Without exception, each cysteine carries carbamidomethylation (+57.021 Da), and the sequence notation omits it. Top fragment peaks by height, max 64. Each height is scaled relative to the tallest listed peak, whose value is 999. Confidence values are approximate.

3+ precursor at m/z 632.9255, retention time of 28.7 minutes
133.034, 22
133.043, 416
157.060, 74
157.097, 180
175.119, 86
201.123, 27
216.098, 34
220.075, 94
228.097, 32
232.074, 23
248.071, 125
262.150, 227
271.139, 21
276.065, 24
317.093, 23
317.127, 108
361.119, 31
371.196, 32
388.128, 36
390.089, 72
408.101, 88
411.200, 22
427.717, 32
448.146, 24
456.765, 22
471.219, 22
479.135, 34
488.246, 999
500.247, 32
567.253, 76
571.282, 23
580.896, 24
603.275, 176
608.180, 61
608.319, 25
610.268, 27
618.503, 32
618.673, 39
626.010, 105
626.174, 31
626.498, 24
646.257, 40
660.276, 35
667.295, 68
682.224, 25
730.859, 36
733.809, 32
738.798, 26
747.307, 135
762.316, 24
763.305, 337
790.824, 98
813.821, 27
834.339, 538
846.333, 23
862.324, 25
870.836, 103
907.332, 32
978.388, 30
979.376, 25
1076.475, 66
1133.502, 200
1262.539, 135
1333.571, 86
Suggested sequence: GVCSCAEGK[GG]ACDPESR
Confidence: almost certain, 99%
Other candidates: none close
Formula: C71H117N25O30S3
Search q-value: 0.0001
From protein: DNA (cytosine-5)-methyltransferase 1 (Dnmt1, P13864)
Location: 1477-1492
Taxon: Mus musculus
Neutral mass: 1895.755 Da
Matched peaks: 133.043 (imm. C(cam)), 157.097 (b2), 175.119 (y1), 220.075 (internal-CS-CO), 232.074 (internal-CA), 248.071 (internal-CS), 262.150 (y2), 276.065 (internal-CD), 317.127 (b3), 361.119 (internal-CAE), 390.089 (internal-CSC-H2O), 408.101 (internal-CSC), 448.146 (internal-SCAE), 471.219 (y4-NH3), 479.135 (internal-CSCA), 488.246 (y4), 500.247 (internal-AEGK[GG]), 567.253 (y9^2+), 580.896 (y14^3+), 603.275 (y5), 667.295 (y11^2+), 738.798 (y12-NH3^2+), 747.307 (y12^2+), 763.305 (y6), 790.824 (y13^2+), 834.339 (y7), 862.324 (y14-NH3^2+), 870.836 (y14^2+), 1076.475 (y8), 1133.502 (y9), 1262.539 (y10), 1333.571 (y11)

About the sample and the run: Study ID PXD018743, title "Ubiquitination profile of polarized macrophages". Organism: Mus musculus. The sample: material: macrophages; treatment: lipopolysaccharide; extract: K-ε-GG ubiquitin remnant peptide enrichment. enzyme=trypsin. Fragmentation: HCD; instrument: Q Exactive.